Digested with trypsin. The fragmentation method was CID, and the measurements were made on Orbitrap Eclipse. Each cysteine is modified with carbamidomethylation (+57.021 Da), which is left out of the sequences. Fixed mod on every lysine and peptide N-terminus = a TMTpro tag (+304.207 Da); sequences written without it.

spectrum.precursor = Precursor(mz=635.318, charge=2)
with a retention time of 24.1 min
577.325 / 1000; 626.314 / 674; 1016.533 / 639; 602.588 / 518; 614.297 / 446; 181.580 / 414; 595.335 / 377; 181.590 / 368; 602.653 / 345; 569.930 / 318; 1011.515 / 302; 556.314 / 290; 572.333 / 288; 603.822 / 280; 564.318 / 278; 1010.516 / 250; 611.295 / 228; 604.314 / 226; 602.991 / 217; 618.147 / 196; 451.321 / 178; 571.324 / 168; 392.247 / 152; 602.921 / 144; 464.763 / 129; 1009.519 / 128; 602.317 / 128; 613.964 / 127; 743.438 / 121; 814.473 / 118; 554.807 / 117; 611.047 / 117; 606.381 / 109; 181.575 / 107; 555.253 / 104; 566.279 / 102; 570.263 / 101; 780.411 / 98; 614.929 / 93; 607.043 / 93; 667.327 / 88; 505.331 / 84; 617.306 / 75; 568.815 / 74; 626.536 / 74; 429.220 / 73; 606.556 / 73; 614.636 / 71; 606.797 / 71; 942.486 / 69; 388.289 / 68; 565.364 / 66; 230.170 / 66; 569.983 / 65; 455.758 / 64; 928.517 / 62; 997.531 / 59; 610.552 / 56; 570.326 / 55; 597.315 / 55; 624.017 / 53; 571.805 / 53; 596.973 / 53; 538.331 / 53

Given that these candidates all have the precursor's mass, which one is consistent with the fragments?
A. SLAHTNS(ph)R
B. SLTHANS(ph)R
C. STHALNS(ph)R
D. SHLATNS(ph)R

B fits best.

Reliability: 0.99
Peak identities:
mz,ion
392.247,b1
429.220,y4-98
455.758,b6-18^2
464.763,b6^2
505.331,b2
566.279,y5-98
606.381,b3
626.314,parent-18^2
667.327,y6-98
743.438,b4
780.411,y7-98
814.473,b5
928.517,b6
997.531,b7-98